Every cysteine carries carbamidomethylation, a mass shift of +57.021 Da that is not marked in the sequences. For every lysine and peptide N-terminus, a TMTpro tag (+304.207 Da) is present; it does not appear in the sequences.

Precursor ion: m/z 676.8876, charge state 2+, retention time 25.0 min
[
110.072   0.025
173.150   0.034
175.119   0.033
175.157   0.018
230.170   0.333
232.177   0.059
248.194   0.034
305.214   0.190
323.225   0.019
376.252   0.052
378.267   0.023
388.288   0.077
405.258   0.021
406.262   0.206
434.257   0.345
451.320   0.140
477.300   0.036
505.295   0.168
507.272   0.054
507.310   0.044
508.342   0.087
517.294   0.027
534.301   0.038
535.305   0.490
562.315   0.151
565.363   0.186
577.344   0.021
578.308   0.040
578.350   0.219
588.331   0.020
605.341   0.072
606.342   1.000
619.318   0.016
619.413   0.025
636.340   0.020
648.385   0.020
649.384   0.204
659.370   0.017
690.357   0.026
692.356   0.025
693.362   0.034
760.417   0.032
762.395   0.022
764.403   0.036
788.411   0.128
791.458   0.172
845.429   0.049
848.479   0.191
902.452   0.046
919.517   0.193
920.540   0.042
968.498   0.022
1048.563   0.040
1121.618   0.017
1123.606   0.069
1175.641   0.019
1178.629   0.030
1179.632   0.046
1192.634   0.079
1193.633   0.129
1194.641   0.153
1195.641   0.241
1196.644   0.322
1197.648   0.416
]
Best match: EAGPEGGK - almost certain
Mass error: +1.0 ppm; Matched intensity: 33%; Bonds covered: 7 of 7; Order not shown by the fragments: none
Fragment annotation: 451.320 [y1], 508.342 [y2], 565.363 [y3], 791.458 [y5], 848.479 [y6], 919.517 [y7], 434.257 [b1], 505.295 [b2], 562.315 [b3], 659.370 [b4], 788.411 [b5], 845.429 [b6], 902.452 [b7], 406.262 [a1], 477.300 [a2], 760.417 [a5], 305.214 [cleaved tag]

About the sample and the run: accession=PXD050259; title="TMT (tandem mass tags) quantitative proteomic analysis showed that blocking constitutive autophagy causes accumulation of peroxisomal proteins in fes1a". The material is from Arabidopsis thaliana. Recorded for this sample: material: seedlings; medium: MS solid medium. Proteolysis was carried out with trypsin. Spectra from Q Exactive HF, fragmentation method HCD.